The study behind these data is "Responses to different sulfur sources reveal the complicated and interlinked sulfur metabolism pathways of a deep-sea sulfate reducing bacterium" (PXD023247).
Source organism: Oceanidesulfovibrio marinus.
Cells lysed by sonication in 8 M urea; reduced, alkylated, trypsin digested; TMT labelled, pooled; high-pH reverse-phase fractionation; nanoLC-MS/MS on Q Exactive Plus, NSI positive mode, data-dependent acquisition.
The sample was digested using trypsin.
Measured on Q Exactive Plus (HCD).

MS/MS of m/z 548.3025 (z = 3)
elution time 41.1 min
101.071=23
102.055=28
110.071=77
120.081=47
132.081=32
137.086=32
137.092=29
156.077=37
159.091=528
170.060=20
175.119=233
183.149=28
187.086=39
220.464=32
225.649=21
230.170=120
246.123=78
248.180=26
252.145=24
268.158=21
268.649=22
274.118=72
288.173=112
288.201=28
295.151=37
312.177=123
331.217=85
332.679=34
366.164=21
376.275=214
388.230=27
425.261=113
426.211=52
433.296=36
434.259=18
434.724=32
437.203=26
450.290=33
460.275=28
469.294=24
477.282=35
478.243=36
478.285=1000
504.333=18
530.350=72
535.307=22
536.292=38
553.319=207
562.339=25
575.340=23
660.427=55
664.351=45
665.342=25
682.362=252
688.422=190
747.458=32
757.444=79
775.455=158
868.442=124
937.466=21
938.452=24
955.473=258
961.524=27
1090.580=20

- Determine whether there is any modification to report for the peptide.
  Yes. Reportable: a TMT 6/10/11-plex tag on the N-terminus.

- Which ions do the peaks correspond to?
  immonium Q 101.071
immonium E 102.055
immonium H 110.071
immonium F 120.081
immonium W 159.091
y1 175.119
intact tag 230.170
internal SW-CO 246.123
y4-NH3²⁺ 268.649
internal SW 274.118
y2-NH3 295.151
y2 312.177
b1 331.217
y5-H2O²⁺ 332.679
y3 425.261
y6-NH3²⁺ 426.211
y6²⁺ 434.724
a2 450.290
b2-H2O 460.275
y7²⁺ 478.243
b2 478.285
y4-H2O 535.307
y4-NH3 536.292
y4 553.319
b3 575.340
a4 660.427
y5-H2O 664.351
y5-NH3 665.342
y5 682.362
b4 688.422
a5 747.458
b5-H2O 757.444
b5 775.455
y6 868.442
y7-H2O 937.466
y7-NH3 938.452
y7 955.473
b7 1090.580

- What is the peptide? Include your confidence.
  (tmt)-TFPISWEQLHR - 99%

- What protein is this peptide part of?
  Xanthine phosphoribosyltransferase (DQK91_01570, A0A6P1ZLF6), residues 10 to 20.

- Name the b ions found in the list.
  b1, b2, b3, b4, b5 and b7.

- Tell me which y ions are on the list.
  y1, y2, y3, y4, y5, y6 and y7.

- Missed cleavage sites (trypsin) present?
  None.